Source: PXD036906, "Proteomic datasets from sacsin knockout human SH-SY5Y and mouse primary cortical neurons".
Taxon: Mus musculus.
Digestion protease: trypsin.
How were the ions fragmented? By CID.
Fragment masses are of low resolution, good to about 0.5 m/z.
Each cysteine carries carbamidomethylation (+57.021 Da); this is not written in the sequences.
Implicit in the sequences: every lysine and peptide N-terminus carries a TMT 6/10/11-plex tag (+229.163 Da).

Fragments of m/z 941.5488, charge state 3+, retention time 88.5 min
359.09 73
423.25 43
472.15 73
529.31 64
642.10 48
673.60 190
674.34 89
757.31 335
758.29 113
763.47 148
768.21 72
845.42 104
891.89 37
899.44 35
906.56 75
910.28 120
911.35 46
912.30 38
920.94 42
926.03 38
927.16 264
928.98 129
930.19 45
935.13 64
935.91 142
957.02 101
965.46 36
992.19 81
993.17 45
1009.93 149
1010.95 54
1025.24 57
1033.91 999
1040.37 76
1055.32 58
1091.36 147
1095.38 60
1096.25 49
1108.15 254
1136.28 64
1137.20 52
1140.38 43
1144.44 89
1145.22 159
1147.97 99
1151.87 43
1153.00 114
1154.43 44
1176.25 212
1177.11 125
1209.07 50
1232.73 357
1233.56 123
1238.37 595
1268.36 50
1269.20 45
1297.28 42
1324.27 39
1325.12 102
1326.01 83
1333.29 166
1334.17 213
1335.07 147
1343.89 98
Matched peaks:
910.28,y9
891.89,y17(2+)
1033.91,y20(2+)
1091.36,y21(2+)
1147.97,y22(2+)
1176.25,y23(2+)
472.15,b2
529.31,b3
642.10,b4
757.31,b5
927.16,b7
1040.37,b8
957.02,b16(2+)
1325.12,b24(2+)
1232.73,y24(2+) or b22(2+)
758.29,b5+i
911.35,y9+i
Best hit: ELGIDGLIITNTTVSRPVGLQGALR, probability 0.99
Modified residues: only the fixed ones
Chemical formula: C121[13C]4H217N34[15N]O38
Theoretical neutral mass: 2821.6228 Da
Precursor mass error: +0.6 ppm
Explained intensity: 41%
Cleavages seen: 8 of 24
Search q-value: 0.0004
Protein match: Dihydroorotate dehydrogenase (quinone), mitochondrial (Dhodh, O35435)
Species: Mus musculus
Neutral mass: 2821.625 Da
Order not fixed by the main ion series: E1-L2, G6-L7, I9-R16, P17-L24